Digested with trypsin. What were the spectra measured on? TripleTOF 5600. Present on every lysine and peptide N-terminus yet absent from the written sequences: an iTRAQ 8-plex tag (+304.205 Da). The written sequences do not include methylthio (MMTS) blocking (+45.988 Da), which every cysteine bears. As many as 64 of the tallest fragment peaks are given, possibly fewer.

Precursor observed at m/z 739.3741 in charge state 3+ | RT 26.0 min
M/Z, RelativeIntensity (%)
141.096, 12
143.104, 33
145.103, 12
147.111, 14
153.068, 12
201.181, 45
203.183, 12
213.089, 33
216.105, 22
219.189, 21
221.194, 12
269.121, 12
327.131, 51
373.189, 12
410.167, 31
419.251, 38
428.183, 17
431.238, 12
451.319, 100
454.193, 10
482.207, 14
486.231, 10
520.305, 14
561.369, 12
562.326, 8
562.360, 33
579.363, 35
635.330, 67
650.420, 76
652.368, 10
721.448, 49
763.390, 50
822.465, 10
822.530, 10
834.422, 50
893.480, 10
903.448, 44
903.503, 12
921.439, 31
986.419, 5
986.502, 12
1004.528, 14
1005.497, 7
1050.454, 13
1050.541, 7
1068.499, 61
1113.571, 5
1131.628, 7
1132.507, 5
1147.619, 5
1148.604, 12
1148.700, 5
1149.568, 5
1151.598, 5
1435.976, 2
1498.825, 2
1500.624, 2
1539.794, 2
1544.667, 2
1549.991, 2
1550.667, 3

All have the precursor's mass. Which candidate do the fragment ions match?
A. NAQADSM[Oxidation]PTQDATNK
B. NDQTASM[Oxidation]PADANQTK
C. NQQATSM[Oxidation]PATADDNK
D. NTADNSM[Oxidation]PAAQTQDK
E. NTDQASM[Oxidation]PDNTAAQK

Selected: E, NTDQASM[Oxidation]PDNTAAQK.

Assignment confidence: 0.99
Fragment matches: 213.089: internal PD, 327.131: internal PDN, 419.251: b1, 451.319: y1, 520.305: b2, 561.369: y2-H2O, 562.360: y2-NH3, 635.330: b3, 650.420: y3, 721.448: y4, 763.390: b4, 834.422: b5, 903.448: b6-H2O, 1068.499: b7, 1148.604: y8